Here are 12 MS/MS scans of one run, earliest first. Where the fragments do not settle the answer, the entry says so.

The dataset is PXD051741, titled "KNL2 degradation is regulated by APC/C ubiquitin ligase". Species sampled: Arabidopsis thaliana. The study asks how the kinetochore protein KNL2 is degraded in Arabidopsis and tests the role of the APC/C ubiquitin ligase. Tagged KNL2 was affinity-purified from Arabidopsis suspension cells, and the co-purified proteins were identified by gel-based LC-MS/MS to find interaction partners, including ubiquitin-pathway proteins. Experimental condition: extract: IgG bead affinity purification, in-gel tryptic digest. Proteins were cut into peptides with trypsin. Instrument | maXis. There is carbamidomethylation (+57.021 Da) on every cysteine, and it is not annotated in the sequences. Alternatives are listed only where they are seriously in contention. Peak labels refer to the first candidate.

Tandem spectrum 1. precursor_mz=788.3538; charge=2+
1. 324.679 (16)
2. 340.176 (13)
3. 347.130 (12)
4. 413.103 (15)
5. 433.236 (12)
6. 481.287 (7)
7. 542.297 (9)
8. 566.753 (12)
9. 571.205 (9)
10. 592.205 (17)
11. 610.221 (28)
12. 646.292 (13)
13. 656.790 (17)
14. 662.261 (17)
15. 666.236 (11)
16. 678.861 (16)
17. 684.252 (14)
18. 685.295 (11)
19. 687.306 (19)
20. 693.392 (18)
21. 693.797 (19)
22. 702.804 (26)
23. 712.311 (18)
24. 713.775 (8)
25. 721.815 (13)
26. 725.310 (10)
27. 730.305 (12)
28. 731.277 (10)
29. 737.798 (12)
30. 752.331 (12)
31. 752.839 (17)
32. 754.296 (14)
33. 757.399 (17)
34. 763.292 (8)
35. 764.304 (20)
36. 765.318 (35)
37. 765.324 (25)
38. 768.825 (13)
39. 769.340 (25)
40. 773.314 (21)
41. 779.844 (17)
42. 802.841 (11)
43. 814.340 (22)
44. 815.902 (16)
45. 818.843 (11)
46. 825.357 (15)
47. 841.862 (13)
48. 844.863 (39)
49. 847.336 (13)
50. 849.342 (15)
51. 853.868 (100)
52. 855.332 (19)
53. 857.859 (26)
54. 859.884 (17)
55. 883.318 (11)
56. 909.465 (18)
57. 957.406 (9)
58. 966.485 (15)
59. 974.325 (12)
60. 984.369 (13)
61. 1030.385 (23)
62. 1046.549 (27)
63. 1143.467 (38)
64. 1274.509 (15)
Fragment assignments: 433.236 -> y4; 693.392 -> y6; 909.465 -> y8; 966.485 -> y9; 752.839 -> y14^2; 610.221 -> b6; 883.318 -> b9; 1030.385 -> b10; 1143.467 -> b11; 687.306 -> y13-NH3^2; 592.205 -> b6-H2O; 779.844 -> precursor-NH3^2
Leading candidate: ANDGDHGSEFLNTAK, 85%
Molecular formula: C65H98N20O26
Precursor mass error: -1.9 ppm
Matched intensity: 20%
Bonds covered: 6 of 14
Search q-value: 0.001
Measured neutral mass: 1574.693 Da
Order not shown by the fragments: N2-H6, S8-E9, N12-K15

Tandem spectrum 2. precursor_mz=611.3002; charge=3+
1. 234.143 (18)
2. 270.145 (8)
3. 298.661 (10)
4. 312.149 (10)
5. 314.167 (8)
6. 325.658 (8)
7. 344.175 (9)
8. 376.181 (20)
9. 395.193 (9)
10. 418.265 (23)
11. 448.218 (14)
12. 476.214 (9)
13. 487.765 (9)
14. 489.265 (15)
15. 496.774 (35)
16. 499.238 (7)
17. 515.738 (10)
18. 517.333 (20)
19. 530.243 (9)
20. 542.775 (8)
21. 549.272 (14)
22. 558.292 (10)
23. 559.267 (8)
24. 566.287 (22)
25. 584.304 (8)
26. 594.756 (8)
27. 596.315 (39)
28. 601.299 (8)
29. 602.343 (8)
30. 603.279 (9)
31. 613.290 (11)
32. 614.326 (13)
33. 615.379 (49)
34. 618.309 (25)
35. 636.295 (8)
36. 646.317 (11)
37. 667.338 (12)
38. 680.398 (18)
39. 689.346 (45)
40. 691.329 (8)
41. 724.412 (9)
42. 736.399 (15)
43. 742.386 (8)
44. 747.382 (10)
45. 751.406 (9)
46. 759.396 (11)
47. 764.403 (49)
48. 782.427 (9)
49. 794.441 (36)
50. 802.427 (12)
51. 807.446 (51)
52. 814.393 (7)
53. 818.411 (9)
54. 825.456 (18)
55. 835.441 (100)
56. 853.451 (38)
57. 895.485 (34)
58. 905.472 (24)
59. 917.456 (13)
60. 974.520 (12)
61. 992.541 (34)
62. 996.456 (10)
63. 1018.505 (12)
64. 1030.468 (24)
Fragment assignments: 376.181 -> y3; 489.265 -> y4; 618.309 -> y5; 689.346 -> y6; 802.427 -> y7; 917.456 -> y8; 1018.505 -> y9; 584.304 -> b5; 814.393 -> b7; 1030.468 -> b9; 515.738 -> b9^2; 566.287 -> b5-H2O; 667.338 -> b6-H2O
Leading candidate: (+26.02)-EKSNVTETDIAEINDK, 35%
Measured neutral mass: 1830.879 Da

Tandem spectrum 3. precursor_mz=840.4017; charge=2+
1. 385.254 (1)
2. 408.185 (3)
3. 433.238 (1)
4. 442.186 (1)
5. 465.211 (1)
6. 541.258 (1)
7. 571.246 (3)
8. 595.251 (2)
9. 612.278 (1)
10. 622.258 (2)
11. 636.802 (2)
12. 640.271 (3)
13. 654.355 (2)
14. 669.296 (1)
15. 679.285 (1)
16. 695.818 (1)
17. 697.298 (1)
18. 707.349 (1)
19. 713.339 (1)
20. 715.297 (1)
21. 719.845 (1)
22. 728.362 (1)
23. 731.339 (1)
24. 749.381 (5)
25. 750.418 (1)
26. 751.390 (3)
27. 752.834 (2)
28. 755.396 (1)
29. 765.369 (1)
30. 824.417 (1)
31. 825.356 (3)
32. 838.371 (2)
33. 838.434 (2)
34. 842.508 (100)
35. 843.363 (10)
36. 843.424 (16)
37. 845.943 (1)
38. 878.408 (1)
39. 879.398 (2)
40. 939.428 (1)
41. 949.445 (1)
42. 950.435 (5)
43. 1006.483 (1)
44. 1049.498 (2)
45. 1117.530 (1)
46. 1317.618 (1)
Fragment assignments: 707.349 -> y6; 879.398 -> y8; 950.435 -> y9; 1049.498 -> y10; 695.818 -> y14-H2O^2; 731.339 -> y15-H2O^2; 713.339 -> b8-NH3
Leading candidate: TVASNGTVAN(+0.98)GGDNVFR, 70%
Measured neutral mass: 1678.789 Da

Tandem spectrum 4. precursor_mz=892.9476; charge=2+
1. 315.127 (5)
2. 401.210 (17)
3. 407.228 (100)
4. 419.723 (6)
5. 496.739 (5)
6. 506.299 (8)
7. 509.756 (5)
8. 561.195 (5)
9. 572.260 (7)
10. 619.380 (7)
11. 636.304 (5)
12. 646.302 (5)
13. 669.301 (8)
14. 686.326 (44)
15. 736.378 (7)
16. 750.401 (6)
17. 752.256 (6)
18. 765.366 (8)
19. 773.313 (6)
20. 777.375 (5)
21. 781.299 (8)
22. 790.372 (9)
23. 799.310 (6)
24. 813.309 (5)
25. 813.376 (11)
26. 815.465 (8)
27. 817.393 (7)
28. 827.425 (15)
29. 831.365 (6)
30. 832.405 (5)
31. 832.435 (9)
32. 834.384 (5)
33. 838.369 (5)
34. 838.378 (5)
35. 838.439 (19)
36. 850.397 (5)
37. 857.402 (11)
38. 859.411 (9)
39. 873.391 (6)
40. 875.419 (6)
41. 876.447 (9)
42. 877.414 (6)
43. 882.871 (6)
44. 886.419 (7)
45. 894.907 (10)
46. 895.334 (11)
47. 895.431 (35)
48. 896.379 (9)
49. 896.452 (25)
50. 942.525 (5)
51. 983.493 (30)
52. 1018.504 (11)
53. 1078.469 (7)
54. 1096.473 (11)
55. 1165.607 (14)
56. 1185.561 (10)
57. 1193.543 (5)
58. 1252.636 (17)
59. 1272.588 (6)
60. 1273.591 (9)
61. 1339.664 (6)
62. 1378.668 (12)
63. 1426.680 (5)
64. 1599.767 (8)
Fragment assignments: 407.228 -> y3; 506.299 -> y4; 619.380 -> y5; 1165.607 -> y10; 1252.636 -> y11; 1339.664 -> y12; 1378.668 -> b14; 832.435 -> y7-NH3
Leading candidate: IASSSSSSQTTELVPYK, 90%
Molecular formula: C76H125N19O30
Precursor mass error: -1.9 ppm
Matched intensity: 25%
Bonds covered: 6 of 16
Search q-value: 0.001
Measured neutral mass: 1783.881 Da
Order not shown by the fragments: I1-S5, S8-E12, P15-K17

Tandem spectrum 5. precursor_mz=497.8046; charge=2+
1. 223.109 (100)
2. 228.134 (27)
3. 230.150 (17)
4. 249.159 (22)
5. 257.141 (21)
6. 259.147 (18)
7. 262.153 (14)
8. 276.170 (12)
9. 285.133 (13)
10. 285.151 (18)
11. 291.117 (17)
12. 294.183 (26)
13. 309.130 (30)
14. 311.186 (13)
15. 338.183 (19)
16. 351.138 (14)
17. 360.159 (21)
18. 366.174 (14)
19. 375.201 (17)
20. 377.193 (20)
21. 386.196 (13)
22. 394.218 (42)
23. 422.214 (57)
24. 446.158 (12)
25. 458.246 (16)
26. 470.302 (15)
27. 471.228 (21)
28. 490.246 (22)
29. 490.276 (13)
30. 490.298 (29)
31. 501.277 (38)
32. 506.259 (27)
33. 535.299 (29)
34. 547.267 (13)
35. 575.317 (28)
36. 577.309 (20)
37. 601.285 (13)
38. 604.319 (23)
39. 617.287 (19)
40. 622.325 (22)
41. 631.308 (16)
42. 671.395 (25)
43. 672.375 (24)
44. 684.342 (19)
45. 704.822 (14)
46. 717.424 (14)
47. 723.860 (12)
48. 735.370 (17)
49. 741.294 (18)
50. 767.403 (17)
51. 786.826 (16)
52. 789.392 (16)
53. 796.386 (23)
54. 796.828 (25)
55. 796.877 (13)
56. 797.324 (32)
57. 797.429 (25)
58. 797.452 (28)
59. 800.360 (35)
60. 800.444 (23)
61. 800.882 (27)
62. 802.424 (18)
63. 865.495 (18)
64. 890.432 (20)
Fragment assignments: 309.130 -> b3; 422.214 -> b4; 535.299 -> b5; 622.325 -> b6; 291.117 -> b3-H2O; 259.147 -> b5-H2O^2; 604.319 -> b6-H2O; 394.218 -> a4
Leading candidate: HGNIISLLK, 30%
Measured neutral mass: 993.595 Da

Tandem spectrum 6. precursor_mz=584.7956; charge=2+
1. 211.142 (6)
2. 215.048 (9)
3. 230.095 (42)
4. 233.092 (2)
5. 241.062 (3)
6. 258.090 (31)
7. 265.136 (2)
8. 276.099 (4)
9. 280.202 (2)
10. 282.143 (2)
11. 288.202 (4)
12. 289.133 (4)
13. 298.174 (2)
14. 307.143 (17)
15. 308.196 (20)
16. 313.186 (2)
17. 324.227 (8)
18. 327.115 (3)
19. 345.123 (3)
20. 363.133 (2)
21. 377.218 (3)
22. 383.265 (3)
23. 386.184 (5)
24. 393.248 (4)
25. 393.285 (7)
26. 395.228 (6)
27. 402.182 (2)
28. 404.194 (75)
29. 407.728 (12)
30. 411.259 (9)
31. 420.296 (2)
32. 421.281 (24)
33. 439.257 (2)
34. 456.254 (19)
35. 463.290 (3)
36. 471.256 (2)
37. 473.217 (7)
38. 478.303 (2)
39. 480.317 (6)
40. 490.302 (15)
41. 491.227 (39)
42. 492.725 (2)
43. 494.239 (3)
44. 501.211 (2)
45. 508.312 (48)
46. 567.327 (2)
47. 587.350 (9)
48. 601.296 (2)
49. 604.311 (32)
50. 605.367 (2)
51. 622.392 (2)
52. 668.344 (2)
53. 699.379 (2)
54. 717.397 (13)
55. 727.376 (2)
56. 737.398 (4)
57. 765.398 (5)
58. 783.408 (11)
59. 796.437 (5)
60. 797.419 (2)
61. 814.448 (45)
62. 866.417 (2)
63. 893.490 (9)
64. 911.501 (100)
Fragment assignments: 307.143 -> y2; 404.194 -> y3; 491.227 -> y4; 604.311 -> y5; 717.397 -> y6; 814.448 -> y7; 407.728 -> y7^2; 911.501 -> y8; 456.254 -> y8^2; 258.090 -> b2; 765.398 -> b7; 289.133 -> y2-H2O; 386.184 -> y3-H2O; 473.217 -> y4-H2O; 699.379 -> y6-H2O; 796.437 -> y7-H2O; 797.419 -> y7-NH3; 893.490 -> y8-H2O; 230.095 -> a2; 737.398 -> a7; 211.142 -> internal-PI; 298.174 -> internal-LSP; 308.196 -> internal-PPI; 324.227 -> internal-PIL; 345.123 -> internal-SPC; 411.259 -> internal-PILS; 421.281 -> internal-PPIL; 508.312 -> internal-PPILS; 605.367 -> internal-PPILSP; 668.344 -> internal-PILSPC
Leading candidate: (+26.02)-ACPPILSPCK, 90%
Precursor mass error: -1.2 ppm
Matched intensity: 82%
Bonds covered: 7 of 9
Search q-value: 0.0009
Measured neutral mass: 1167.577 Da
Order not shown by the fragments: A1-C2, C9-K10

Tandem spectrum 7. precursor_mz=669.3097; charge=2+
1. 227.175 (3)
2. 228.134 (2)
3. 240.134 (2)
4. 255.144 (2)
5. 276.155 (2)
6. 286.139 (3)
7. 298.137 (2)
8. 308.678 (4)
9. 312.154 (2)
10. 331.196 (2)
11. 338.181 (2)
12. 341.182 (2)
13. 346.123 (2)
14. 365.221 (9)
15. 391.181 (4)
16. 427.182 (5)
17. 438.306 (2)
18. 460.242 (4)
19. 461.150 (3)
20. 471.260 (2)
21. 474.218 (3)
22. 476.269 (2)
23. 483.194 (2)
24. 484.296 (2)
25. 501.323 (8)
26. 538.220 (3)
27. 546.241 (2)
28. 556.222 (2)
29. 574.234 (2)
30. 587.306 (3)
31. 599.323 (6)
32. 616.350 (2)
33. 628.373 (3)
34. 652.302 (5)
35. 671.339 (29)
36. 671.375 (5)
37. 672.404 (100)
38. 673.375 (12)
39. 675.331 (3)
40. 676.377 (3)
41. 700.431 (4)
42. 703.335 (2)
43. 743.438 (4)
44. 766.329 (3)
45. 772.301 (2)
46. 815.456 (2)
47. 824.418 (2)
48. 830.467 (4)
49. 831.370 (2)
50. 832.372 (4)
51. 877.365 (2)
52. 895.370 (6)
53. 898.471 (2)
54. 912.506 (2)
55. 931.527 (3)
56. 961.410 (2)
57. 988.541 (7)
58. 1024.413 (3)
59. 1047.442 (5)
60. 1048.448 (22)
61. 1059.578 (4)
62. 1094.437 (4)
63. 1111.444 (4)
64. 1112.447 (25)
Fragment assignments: 331.196 -> y3; 460.242 -> y4
Leading candidate: TFGSPWSNEPSK via the M+1 peak, 40%
Measured neutral mass: 1336.605 Da (M+1 peak)

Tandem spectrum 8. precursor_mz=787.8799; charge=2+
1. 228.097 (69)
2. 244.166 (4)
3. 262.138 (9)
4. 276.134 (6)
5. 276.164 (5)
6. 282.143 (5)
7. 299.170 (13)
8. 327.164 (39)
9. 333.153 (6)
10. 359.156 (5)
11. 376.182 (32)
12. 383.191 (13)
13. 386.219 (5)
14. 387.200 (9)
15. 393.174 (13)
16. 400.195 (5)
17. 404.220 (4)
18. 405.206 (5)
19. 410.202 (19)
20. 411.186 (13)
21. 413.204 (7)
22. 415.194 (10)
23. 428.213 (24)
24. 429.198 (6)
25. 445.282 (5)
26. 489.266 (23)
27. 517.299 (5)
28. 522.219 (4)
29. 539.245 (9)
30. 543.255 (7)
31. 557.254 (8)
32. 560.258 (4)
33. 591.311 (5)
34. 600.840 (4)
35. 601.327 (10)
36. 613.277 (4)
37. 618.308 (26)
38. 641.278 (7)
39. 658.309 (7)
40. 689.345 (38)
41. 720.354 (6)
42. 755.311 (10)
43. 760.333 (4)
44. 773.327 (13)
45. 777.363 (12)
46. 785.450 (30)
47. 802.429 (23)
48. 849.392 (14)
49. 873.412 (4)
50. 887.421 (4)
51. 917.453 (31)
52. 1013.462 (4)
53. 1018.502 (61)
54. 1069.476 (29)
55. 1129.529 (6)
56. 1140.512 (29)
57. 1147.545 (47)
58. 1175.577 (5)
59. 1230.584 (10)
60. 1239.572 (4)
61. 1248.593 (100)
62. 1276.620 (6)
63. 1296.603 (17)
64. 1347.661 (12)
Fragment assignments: 262.138 -> y2; 376.182 -> y3; 489.266 -> y4; 618.308 -> y5; 689.345 -> y6; 802.429 -> y7; 917.453 -> y8; 1018.502 -> y9; 1147.545 -> y10; 1248.593 -> y11; 1347.661 -> y12; 228.097 -> b2; 327.164 -> b3; 428.213 -> b4; 557.254 -> b5; 658.309 -> b6; 773.327 -> b7; 359.156 -> y3-NH3; 1129.529 -> y10-H2O; 1230.584 -> y11-H2O; 410.202 -> b4-H2O; 411.186 -> b4-NH3; 539.245 -> b5-H2O; 641.278 -> b6-NH3; 1296.603 -> b12-NH3; 299.170 -> a3; 429.198 -> internal-DIAE
Leading candidate: (+26.02)-SNVTETDIAEINDK, 85%
Precursor mass error: -1.2 ppm
Matched intensity: 69%
Bonds covered: 11 of 13
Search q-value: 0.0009
Measured neutral mass: 1573.745 Da
Order not shown by the fragments: S1-N2, D13-K14

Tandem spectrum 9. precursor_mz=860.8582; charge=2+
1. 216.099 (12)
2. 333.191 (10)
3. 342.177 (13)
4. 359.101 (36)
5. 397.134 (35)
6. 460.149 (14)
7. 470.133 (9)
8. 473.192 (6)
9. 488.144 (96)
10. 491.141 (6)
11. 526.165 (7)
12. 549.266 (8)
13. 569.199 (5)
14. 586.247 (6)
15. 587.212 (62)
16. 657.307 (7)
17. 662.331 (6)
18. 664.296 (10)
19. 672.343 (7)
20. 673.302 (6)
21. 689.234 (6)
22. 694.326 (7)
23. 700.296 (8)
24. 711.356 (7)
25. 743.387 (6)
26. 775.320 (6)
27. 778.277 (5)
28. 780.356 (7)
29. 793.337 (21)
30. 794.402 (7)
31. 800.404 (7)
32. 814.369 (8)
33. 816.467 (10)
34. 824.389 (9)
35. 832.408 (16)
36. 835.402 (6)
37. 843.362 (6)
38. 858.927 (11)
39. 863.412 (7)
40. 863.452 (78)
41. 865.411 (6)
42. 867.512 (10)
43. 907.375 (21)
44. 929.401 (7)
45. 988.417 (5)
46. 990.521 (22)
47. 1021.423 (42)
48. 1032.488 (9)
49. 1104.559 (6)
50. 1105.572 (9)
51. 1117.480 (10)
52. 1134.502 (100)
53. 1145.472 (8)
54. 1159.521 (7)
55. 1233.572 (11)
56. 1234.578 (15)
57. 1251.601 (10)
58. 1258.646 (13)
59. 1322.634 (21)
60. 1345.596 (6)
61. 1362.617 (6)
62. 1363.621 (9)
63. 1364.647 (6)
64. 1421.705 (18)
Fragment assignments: 333.191 -> y2; 549.266 -> y4; 664.296 -> y5; 793.337 -> y6; 907.375 -> y7; 1021.423 -> y8; 1134.502 -> y9; 1233.572 -> y10; 1362.617 -> y11; 359.101 -> b3; 488.144 -> b4; 587.212 -> b5; 700.296 -> b6; 775.320 -> y6-H2O; 1117.480 -> y9-NH3; 1345.596 -> y11-NH3; 673.302 -> y11-NH3^2; 470.133 -> b4-H2O; 569.199 -> b5-H2O; 460.149 -> a4; 342.177 -> internal-INN; 1234.578 -> y10 13C; 1363.621 -> y11 13C
Leading candidate: (+26.02)-DGCEVINNEDSEWK, 85%
Precursor mass error: -1.6 ppm
Matched intensity: 54%
Bonds covered: 9 of 13
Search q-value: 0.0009
Measured neutral mass: 1719.702 Da
Order not shown by the fragments: D1-C3, S11-E12, W13-K14

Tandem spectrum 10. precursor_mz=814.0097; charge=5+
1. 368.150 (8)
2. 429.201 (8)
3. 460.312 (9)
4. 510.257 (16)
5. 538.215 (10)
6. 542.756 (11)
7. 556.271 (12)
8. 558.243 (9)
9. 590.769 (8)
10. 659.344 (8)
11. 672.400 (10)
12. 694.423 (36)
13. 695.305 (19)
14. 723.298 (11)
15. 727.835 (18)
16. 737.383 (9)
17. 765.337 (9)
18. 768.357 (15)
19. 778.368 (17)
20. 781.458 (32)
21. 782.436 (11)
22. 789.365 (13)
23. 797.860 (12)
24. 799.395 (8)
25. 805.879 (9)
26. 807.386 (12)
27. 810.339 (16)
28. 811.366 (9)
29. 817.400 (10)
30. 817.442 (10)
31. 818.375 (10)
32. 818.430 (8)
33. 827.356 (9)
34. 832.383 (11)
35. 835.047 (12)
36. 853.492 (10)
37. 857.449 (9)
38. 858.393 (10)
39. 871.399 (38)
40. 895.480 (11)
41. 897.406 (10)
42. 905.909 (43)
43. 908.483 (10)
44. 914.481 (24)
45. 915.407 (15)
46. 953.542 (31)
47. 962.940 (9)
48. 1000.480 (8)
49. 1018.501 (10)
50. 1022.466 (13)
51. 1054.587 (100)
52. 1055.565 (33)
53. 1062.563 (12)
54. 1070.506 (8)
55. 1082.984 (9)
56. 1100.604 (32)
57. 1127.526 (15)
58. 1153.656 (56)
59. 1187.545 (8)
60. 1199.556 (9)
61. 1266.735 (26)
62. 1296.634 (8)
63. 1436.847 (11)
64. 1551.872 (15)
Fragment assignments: 460.312 -> y4; 694.423 -> y6; 781.458 -> y7; 953.542 -> y9; 1054.587 -> y10; 1153.656 -> y11; 1266.735 -> y12; 1436.847 -> y14; 1551.872 -> y15; 695.305 -> b7; 810.339 -> b8; 1296.634 -> b13; 727.835 -> b15^2; 778.368 -> b16^2; 871.399 -> b18^2; 895.480 -> y17-H2O^2; 510.257 -> b10-H2O^2; 905.909 -> b19-H2O^2; 962.940 -> b20-NH3^2
Leading candidate: HTGADNVDKVTSASATGESLTSEQQN(+0.98)GLLVTTASPHSLLK, 80%; HTGADNVDKVTSASATGESLTSEQQNGLLVTTASPHSLLK via the M+1 peak, 5%
Either deamidation, or the instrument picked a heavier isotope.
Measured neutral mass: 4065.012 Da

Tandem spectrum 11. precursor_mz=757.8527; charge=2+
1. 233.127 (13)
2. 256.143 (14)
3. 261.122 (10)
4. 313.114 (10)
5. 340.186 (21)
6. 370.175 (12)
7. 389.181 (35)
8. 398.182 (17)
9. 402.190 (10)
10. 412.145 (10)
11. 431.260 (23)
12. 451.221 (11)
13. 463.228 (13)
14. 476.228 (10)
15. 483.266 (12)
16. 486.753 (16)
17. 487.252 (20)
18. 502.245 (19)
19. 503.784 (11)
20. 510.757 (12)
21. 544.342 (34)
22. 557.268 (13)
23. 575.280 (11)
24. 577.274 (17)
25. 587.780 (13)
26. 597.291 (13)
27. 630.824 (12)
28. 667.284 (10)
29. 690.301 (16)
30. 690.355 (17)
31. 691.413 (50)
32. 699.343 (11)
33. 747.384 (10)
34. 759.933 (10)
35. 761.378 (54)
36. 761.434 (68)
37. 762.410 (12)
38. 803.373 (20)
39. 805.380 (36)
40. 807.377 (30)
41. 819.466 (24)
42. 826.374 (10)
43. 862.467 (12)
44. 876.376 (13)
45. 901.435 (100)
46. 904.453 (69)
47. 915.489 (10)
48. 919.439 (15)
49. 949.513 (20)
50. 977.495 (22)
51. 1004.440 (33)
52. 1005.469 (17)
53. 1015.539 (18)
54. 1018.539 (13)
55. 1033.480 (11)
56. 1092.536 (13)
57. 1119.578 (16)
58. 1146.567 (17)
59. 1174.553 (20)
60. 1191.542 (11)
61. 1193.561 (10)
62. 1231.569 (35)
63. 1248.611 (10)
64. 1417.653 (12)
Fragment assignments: 690.301 -> y6; 876.376 -> y7; 1004.440 -> y9; 1174.553 -> y11; 587.780 -> y11^2; 1231.569 -> y12; 1417.653 -> y13; 398.182 -> b4; 1193.561 -> b12-H2O; 256.143 -> a2
Leading candidate: PWGGIGAWADEAER, 80%
Measured neutral mass: 1513.691 Da

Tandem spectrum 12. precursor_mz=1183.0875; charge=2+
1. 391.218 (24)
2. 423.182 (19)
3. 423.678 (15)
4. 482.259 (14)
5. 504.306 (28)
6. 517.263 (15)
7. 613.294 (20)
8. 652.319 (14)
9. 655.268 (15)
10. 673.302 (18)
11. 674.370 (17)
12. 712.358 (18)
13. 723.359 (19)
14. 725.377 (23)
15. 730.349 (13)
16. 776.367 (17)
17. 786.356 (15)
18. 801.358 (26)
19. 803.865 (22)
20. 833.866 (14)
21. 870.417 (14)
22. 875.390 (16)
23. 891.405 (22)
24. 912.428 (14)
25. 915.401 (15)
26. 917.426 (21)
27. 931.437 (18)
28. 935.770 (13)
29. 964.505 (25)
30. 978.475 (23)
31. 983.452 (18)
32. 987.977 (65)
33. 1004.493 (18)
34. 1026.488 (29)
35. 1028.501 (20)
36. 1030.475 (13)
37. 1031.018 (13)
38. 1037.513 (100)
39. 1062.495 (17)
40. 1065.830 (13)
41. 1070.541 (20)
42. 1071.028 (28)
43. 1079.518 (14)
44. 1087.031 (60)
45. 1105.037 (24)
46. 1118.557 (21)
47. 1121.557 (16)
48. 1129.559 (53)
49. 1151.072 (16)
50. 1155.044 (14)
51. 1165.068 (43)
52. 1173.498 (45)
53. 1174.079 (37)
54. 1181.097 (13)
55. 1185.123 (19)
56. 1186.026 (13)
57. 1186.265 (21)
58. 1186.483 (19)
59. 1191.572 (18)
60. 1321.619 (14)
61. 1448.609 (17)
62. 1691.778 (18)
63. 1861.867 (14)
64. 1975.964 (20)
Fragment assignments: 391.218 -> y4; 504.306 -> y5; 517.263 -> b6; 891.405 -> b10; 1004.493 -> b11; 1321.619 -> b14; 1691.778 -> b17; 1861.867 -> b19; 786.356 -> b9-H2O; 1174.079 -> precursor-H2O^2
Leading candidate: VTSASATGESLTSEQQNGLLVTTA, 90%
Molecular formula: C97H165N27O41
Precursor mass error: -2.2 ppm
Matched intensity: 14%
Bonds covered: 7 of 23
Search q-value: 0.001
Measured neutral mass: 2364.160 Da
Order not shown by the fragments: V1-A6, T7-S10, T12-E14, Q15-N17, G18-L19, V21-A24